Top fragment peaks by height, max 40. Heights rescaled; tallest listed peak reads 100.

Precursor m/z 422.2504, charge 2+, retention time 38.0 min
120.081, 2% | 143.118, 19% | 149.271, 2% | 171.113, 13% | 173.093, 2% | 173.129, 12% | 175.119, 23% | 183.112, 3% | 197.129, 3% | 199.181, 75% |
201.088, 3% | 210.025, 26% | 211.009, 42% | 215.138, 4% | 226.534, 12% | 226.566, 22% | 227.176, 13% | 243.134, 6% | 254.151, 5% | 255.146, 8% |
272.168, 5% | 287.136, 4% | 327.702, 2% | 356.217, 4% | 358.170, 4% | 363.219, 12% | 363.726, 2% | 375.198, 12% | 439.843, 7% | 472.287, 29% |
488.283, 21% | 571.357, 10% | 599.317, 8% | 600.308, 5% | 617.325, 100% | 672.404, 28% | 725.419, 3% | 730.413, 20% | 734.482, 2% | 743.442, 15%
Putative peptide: LIEIAER
Reliability: probable
Chemical formula: C37H66N10O12 | Error: +0.1 ppm | Intensity explained: 51% | Bond coverage: 5 of 6 | Observed mass: 842.486 Da
Marked peaks: {"175.119": "y1", "375.198": "y3", "488.283": "y4", "617.325": "y5", "730.413": "y6", "227.176": "b2", "356.217": "b3", "287.136": "y2-17", "358.170": "y3-17", "599.317": "y5-18", "199.181": "a2", "173.093": "int AE-28", "201.088": "int AE", "215.138": "int IE-28", "243.134": "int IE"}
Another precursor seems to contribute: VATVSLPR [z=2] - b2 171.113, y4 472.287, y5 571.357, y6 672.404, y7 743.442

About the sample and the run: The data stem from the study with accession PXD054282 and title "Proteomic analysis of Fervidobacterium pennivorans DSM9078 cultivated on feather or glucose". Source species: Fervidobacterium pennivorans DSM 9078. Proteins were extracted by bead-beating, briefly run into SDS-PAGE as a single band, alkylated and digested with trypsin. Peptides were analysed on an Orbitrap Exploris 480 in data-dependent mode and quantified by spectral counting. For digestion, trypsin was used. Measured on Orbitrap Exploris 480.